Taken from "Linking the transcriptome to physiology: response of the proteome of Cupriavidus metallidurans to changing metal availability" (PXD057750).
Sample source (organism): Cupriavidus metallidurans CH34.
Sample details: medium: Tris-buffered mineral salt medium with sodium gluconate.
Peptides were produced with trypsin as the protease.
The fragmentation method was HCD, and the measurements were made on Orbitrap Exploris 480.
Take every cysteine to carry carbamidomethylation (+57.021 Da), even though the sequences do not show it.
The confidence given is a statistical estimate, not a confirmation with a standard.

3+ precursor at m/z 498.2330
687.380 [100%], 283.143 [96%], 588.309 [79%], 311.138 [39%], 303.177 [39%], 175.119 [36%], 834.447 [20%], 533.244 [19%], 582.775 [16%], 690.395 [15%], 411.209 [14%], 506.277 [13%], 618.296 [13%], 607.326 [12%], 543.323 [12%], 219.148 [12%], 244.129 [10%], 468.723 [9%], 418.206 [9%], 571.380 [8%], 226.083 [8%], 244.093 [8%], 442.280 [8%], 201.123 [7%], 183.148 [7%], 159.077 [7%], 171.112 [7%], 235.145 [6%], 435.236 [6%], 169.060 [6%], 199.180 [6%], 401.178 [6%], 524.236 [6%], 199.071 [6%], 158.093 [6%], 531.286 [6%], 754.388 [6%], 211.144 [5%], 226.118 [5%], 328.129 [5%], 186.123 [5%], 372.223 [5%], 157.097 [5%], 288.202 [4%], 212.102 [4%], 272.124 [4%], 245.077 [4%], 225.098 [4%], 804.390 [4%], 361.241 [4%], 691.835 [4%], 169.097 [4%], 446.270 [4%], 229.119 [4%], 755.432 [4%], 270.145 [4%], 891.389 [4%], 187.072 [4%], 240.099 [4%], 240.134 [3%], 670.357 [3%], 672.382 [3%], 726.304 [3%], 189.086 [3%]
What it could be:
1. EGAAVEDFMRPDR (confidence 99%)
Mods: none
Molecular formula: C62H97N19O22S
Calculated monoisotopic mass: 1491.6776 Da
Precursor error: -0.3 ppm
Bond coverage: 7 of 12
Ion assignments:
687.380 [100%] "unknown", 283.143 [96%] "unknown", 588.309 [79%] "unknown", 311.138 [39%] "b4-H2O", 303.177 [39%] "unknown", 175.119 [36%] "y1", 834.447 [20%] "unknown", 533.244 [19%] "y8++", 582.775 [16%] "y9++", 690.395 [15%] "unknown", 411.209 [14%] "y6++", 506.277 [13%] "unknown", 618.296 [13%] "y10++", 607.326 [12%] "unknown", 543.323 [12%] "unknown", 219.148 [12%] "unknown", 244.129 [10%] "unknown", 468.723 [9%] "y7++", 418.206 [9%] "unknown", 571.380 [8%] "unknown", 226.083 [8%] "unknown", 244.093 [8%] "unknown", 442.280 [8%] "unknown", 201.123 [7%] "unknown", 183.148 [7%] "unknown", 159.077 [7%] "a2", 171.112 [7%] "unknown", 235.145 [6%] "unknown", 435.236 [6%] "unknown", 169.060 [6%] "b2-H2O", 199.180 [6%] "unknown", 401.178 [6%] "unknown", 524.236 [6%] "y8-H2O++", 199.071 [6%] "unknown", 158.093 [6%] "y1-NH3", 531.286 [6%] "unknown", 754.388 [6%] "unknown", 211.144 [5%] "unknown", 226.118 [5%] "unknown", 328.129 [5%] "unknown", 186.123 [5%] "unknown", 372.223 [5%] "unknown", 157.097 [5%] "unknown", 288.202 [4%] "unknown", 212.102 [4%] "unknown", 272.124 [4%] "unknown", 245.077 [4%] "unknown", 225.098 [4%] "unknown", 804.390 [4%] "y6-NH3", 361.241 [4%] "unknown", 691.835 [4%] "unknown", 169.097 [4%] "unknown", 446.270 [4%] "unknown", 229.119 [4%] "unknown", 755.432 [4%] "unknown", 270.145 [4%] "unknown", 891.389 [4%] "unknown", 187.072 [4%] "b2", 240.099 [4%] "b3-H2O", 240.134 [3%] "unknown", 670.357 [3%] "unknown", 672.382 [3%] "unknown", 726.304 [3%] "unknown", 189.086 [3%] "unknown"